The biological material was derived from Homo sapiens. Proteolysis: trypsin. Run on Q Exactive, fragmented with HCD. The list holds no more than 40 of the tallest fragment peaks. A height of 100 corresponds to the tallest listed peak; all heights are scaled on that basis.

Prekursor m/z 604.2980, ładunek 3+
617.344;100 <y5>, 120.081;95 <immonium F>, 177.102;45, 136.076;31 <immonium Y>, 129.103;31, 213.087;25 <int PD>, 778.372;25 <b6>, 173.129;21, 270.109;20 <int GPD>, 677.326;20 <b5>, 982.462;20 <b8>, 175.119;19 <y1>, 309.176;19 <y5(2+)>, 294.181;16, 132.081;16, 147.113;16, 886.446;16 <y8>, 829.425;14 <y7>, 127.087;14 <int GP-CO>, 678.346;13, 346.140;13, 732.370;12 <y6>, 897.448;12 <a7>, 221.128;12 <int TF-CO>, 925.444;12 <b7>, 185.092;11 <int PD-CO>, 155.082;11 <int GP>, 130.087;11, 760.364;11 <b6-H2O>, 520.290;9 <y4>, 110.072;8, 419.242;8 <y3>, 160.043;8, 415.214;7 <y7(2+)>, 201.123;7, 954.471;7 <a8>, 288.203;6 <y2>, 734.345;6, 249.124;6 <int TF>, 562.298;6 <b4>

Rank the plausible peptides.
YRLEDTFGPDPTMIR 99%

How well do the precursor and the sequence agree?
From the calculated m/z, 604.2979, an error of +0.1 ppm follows.